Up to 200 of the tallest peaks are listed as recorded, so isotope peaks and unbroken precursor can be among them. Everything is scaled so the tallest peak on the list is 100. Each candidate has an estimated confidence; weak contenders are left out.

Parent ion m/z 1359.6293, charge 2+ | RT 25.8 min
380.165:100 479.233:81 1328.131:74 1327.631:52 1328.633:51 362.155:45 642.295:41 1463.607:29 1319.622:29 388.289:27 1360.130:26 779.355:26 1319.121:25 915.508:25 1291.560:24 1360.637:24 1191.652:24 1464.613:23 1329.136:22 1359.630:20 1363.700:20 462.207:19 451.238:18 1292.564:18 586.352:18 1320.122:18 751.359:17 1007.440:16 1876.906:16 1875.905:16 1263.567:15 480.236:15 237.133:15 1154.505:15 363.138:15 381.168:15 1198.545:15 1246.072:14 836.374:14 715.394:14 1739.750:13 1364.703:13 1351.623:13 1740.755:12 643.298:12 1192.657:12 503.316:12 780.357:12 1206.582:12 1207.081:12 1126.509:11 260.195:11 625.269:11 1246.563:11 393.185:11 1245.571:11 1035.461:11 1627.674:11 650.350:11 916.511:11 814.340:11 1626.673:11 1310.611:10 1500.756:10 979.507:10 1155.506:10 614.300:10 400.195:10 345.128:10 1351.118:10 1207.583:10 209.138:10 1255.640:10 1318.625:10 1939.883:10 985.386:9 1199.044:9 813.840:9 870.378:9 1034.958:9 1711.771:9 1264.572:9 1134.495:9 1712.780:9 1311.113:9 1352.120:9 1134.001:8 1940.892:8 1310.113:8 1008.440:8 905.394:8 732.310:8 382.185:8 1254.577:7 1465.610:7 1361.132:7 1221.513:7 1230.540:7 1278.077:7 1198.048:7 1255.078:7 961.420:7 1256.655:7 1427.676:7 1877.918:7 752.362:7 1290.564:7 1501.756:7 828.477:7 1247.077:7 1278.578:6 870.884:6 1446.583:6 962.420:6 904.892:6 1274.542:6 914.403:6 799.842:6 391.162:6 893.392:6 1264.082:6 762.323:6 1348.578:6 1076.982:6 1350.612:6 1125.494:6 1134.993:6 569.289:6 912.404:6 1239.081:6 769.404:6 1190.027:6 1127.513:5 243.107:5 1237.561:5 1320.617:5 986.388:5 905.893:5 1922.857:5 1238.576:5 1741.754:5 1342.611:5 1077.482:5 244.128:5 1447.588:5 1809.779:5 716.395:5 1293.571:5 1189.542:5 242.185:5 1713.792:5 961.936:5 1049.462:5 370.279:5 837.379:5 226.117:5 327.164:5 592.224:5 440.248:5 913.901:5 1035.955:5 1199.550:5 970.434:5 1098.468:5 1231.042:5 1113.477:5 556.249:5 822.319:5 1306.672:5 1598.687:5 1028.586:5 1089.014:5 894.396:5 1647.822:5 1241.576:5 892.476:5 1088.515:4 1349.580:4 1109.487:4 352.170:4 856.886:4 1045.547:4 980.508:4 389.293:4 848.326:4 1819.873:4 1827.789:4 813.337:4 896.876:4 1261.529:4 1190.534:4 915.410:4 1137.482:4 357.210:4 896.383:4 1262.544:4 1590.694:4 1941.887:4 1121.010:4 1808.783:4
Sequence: NQHVYHGGNFHGDYISLEM[Oxidation]DKLK
Confidence: confident
Alternatives: none in contention
PTMs: oxidation on M19
Molecular formula: C120H176N34O37S
Calculated monoisotopic mass: 2717.2656 Da
Error: -7.9 ppm
Matched intensity: 72%
Source protein: Histidine ammonia-lyase (Fjoh_1109, A5FKY3)
Residues: 328-350
Taxon: Flavobacterium johnsoniae
Measured neutral mass: 2717.244 Da
Stretches of unproven order: N1-Q2, L22-K23
Marked peaks:
* 380.17 = b(3)
* 479.23 = b(4)
* 1328.13 = p-CH4SO(2+) 13C
* 1327.63 = p-CH4SO(2+)
* 1328.63 = p-CH4SO(2+) 13C2
* 362.16 = b(3)-H2O
* 642.30 = b(5)
* 1463.61 = b(13)
* 388.29 = y(3)
* 1360.13 = p(2+) 13C
* 779.36 = b(6)
* 915.51 = y(8)-CH4SO
* 1291.56 = b(11)
* 1360.64 = p(2+) 13C2
* 1191.65 = y(10)-CH4SO
* 1464.61 = b(13) 13C
* 1329.14 = p-CH4SO(2+) 13C3
* 1359.63 = p(2+)
* 1363.70 = y(12)-CH4SO
* 462.21 = b(4)-NH3
* 451.24 = a(4)
* 1292.56 = b(11) 13C
* 586.35 = y(5)-CH4SO
* 751.36 = a(6)
* 1007.44 = b(9)
* 1876.91 = y(17)-CH4SO 13C
* 1875.91 = y(17)-CH4SO
* 1263.57 = a(11)
* 480.24 = b(4) 13C
* 237.13 = internal-HV
* 1154.51 = b(10)
* 363.14 = b(3)-NH3
* 381.17 = b(3) 13C
* 836.37 = b(7)
* 715.39 = y(6)-CH4SO
* 1739.75 = b(15)
* 1364.70 = y(12)-CH4SO 13C
* 1740.76 = b(15) 13C
* 643.30 = b(5) 13C
* 1192.66 = y(10)-CH4SO 13C
* 503.32 = y(4)
* 780.36 = b(6) 13C
* 1126.51 = a(10)
* 260.20 = y(2)
* 625.27 = b(5)-NH3
* 1035.46 = b(18)(2+) 13C
* 1627.67 = b(14) 13C
* 650.35 = y(5)
* 916.51 = y(8)-CH4SO 13C
* 814.34 = b(14)(2+) 13C
* 1626.67 = b(14)
* 1500.76 = y(13)-CH4SO
* 979.51 = y(8)
* 1155.51 = b(10) 13C
* 614.30 = a(5)
* 400.20 = internal-HVY
* 209.14 = internal-HV-CO
* 1939.88 = b(17)
* 813.84 = b(14)(2+)
* 870.38 = b(15)(2+)
* 1034.96 = b(18)(2+)
* 1711.77 = a(15)
* 1264.57 = a(11) 13C
* 1712.78 = a(15) 13C
* 1940.89 = b(17) 13C
* 1008.44 = b(9) 13C
* 905.39 = b(16)-H2O(2+) 13C
* 732.31 = b(13)(2+)
* 1465.61 = b(13) 13C2
* 1361.13 = p(2+) 13C3
* 1278.08 = b(22)-NH3(2+)
* 1877.92 = y(17)-CH4SO 13C2
* 752.36 = a(6) 13C
* 1501.76 = y(13)-CH4SO 13C
* 828.48 = y(7)-CH4SO
* 1278.58 = b(22)-NH3(2+) 13C
* 870.88 = b(15)(2+) 13C
* 1446.58 = b(13)-NH3
* 904.89 = b(16)-H2O(2+)
* 1274.54 = b(11)-NH3
* 914.40 = b(16)(2+) 13C
* 391.16 = internal-M[Oxidation]DK
* 893.39 = b(8)
* 762.32 = b(6)-NH3
* 1348.58 = b(12)
* 1127.51 = a(10) 13C
* 243.11 = b(2)
* 905.89 = b(16)-H2O(2+) 13C2
* 1922.86 = b(17)-NH3
* 1741.75 = b(15) 13C2
* 244.13 = internal-DK
* 1447.59 = b(13)-NH3 13C
* 1809.78 = b(16)-H2O 13C
* 716.40 = y(6)-CH4SO 13C
* 1293.57 = b(11) 13C2
* 242.19 = y(2)-H2O
* 1713.79 = a(15) 13C2
* 370.28 = y(3)-H2O
* 837.38 = b(7) 13C
* 913.90 = b(16)(2+)
* 1035.96 = b(18)(2+) 13C2
* 970.43 = b(17)(2+)
* 1306.67 = y(11)-CH4SO
* 1598.69 = a(14)
* 1028.59 = y(9)-CH4SO
* 894.40 = b(8) 13C
* 1647.82 = y(14)-CH4SO
* 892.48 = y(7)
* 1349.58 = b(12) 13C
* 352.17 = a(3)
* 980.51 = y(8) 13C
* 389.29 = y(3) 13C
* 1137.48 = b(10)-NH3
* 357.21 = internal-DKL
* 1941.89 = b(17) 13C2
* 1808.78 = b(16)-H2O

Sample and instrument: Sample organism: Flavobacterium johnsoniae UW101. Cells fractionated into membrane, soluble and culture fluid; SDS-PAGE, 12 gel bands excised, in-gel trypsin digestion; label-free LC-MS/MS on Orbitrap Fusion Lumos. Sample details: strain: UW101; material: soluble fraction; extract: SDS-PAGE gel bands, trypsin digest. Protease: trypsin. Measurements were performed with Orbitrap Fusion Lumos as the instrument.